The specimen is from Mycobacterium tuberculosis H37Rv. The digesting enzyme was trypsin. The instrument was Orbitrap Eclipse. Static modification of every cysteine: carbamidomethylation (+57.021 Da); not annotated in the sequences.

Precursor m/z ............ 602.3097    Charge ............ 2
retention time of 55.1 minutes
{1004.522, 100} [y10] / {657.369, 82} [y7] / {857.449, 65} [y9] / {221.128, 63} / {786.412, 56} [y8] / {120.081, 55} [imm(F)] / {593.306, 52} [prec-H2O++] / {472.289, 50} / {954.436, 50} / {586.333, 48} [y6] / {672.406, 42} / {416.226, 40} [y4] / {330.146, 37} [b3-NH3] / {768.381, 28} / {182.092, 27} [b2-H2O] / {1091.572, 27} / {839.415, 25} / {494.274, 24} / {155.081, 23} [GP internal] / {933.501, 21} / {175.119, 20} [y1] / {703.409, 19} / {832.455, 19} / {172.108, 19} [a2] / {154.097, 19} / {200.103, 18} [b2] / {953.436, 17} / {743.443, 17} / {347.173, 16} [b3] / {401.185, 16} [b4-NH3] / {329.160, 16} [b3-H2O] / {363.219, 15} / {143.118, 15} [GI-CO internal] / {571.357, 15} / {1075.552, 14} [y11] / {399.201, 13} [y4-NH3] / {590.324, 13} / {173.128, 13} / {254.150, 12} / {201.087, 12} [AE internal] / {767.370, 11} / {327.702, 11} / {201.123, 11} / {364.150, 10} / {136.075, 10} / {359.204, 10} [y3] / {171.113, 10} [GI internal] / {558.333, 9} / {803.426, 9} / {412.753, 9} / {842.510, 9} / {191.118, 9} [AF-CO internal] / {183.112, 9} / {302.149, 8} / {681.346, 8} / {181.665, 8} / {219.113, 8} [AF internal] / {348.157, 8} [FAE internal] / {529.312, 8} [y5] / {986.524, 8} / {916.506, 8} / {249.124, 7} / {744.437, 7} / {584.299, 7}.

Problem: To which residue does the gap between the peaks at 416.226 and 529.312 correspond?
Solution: Between the peaks lies a gap of 113.086, matching leucine or isoleucine (L/I), for which the residue mass is 113.084.

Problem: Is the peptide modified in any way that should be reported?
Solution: Modifications to report: none.

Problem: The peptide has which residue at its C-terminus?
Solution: Arginine, R.

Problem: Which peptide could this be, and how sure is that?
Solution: QAFAEAGIGPSR (confidence 0.99)
Apparently also in the isolation window: ISATEINTTVR/2 at m/z 602.83, with 201.12 = b2, 590.32 = y5, 703.41 = y6, 832.46 = y7, 933.50 = y8, 1091.57 = y10